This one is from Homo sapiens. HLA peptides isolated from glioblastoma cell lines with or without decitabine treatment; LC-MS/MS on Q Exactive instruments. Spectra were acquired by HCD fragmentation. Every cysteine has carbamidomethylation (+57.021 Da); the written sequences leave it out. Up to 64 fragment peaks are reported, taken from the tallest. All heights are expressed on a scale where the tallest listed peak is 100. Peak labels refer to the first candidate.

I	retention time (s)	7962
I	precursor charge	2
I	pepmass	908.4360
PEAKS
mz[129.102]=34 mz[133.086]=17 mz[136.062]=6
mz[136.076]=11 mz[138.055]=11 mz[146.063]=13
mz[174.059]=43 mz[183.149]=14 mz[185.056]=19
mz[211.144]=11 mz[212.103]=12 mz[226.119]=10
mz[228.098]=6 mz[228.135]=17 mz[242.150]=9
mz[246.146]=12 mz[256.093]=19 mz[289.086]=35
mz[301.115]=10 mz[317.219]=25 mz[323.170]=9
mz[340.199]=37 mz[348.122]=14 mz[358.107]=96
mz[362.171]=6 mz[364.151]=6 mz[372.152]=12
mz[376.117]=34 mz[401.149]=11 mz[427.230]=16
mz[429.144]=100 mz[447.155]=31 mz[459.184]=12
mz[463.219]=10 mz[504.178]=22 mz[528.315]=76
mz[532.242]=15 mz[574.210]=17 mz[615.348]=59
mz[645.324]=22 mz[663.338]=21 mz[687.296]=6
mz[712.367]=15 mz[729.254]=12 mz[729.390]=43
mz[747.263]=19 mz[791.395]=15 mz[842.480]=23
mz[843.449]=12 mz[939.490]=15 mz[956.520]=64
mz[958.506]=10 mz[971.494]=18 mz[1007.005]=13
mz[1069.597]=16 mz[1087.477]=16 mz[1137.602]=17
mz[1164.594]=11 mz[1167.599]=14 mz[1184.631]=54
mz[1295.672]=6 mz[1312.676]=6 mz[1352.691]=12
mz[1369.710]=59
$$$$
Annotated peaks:
- 317.22: y3 +KGL
- 528.32: y5 +PN
- 615.35: y6 +S
- 729.39: y7 +N
- 842.48: y8 +L
- 956.52: y9 +N
- 1069.60: y10 +I
- 1184.63: y11 +D
- 1369.71: y13 +GQ
- 174.06: b1 +(ac)-M
- 289.09: b2 +D
- 376.12: b3 +S
- 447.16: b4 +A
- 504.18: b5 +G
- 747.26: b7 +QD
- 1087.48: b10 +INL
- 712.37: y7-NH3
- 939.49: y9-NH3
- 1167.60: y11-NH3
- 1295.67: y12-NH3
- 1352.69: y13-NH3
- 358.11: b3-H2O
- 429.14: b4-H2O
- 729.25: b7-H2O
- 146.06: a1
- 348.12: a3
- 212.10: int(PN)
- 228.14: int(IN)
- 301.12: int(GQD)
- 340.20: int(PNK)
- 372.15: int(AGQD)
- 427.23: int(SPNK)
Interpretation: (ac)-MDSAGQDINLNSPNKGL
P(correct): 99%
Mods: acetylation on the N-terminus
Molecular formula: C74H122N22O29S
Monoisotopic mass: 1814.8469 Da
Matched intensity: 71%
Taxon: Homo sapiens
Precursor neutral mass: 1814.857 Da